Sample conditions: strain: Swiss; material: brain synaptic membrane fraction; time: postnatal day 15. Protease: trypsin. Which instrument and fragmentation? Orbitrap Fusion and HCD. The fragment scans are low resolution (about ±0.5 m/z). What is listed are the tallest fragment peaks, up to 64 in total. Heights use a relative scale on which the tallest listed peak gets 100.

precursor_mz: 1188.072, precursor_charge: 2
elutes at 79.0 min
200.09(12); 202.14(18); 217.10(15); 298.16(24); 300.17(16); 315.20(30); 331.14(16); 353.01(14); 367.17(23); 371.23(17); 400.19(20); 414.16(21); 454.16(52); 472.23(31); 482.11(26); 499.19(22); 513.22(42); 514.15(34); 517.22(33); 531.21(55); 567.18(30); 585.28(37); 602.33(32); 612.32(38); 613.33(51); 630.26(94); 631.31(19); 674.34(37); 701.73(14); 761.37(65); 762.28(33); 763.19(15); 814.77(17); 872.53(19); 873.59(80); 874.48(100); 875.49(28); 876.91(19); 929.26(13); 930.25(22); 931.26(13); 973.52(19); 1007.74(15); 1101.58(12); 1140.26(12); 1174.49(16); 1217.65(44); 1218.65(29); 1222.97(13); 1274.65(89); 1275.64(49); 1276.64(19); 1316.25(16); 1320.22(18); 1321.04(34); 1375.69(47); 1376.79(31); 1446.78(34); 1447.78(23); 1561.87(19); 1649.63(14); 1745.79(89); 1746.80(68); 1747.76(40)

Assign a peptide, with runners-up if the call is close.
VSESNLPSDATGPFVLSGYSGYK
Match confidence: near certain, 99%

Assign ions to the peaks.
367.17 (y3 +GYK); 454.16 (y4 +S); 674.34 (y6 +GY); 761.37 (y7 +S); 874.48 (y8 +L); 973.52 (y9 +V); 1217.65 (y11 +PF); 1274.65 (y12 +G); 1375.69 (y13 +T); 1446.78 (y14 +A); 1561.87 (y15 +D); 1745.79 (y17 +PS); 873.59 (y17^2+); 930.25 (y18^2+ +L); 517.22 (b5); 630.26 (b6 +L); 1101.58 (b11); 298.16 (b3-H2O); 499.19 (b5-H2O); 612.32 (b6-H2O); 613.33 (b6-NH3); 602.33 (a6); 631.31 (b6 M+1); 762.28 (y7 M+1); 875.49 (y8 M+1); 1218.65 (y11 M+1); 1275.64 (y12 M+1); 1376.79 (y13 M+1); 1447.78 (y14 M+1); 1746.80 (y17 M+1)

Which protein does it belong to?
WD repeat-containing protein 91 (Wdr91, Q7TMQ7), residues 641 to 663.

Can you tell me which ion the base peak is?
That's y8 at m/z 874.48, in other words the last 8 residues (LSGYSGYK), charge 1+.